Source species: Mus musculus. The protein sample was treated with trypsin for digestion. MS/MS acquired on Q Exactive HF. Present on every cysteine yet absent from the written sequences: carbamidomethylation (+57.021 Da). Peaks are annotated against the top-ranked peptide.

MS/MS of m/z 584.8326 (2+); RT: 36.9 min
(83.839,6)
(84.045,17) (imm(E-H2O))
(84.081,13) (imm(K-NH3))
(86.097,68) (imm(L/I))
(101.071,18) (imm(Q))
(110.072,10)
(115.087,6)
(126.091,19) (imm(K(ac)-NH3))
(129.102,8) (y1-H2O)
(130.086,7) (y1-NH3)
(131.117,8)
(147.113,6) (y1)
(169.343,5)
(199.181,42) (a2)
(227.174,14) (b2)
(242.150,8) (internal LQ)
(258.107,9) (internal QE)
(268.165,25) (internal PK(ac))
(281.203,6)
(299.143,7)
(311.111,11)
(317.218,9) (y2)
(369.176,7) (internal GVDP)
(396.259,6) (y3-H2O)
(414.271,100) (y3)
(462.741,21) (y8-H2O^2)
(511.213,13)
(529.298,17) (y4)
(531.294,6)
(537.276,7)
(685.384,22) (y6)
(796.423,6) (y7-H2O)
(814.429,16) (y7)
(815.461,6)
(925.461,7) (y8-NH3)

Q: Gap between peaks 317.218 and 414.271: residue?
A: A gap of 97.053 fits proline (P), residue mass 97.053.

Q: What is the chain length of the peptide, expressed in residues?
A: A total of 10 residues.

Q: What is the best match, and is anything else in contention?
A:
1. ILQEGVDPK(ac)K | almost certain

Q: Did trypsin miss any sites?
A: Count: 0.

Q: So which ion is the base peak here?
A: The peak at m/z 414.271 is assigned to y3, which represents the last 3 residues (PKK), charge 1+.

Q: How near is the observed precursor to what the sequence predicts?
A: Error +0.6 ppm vs. calculated m/z 584.8322.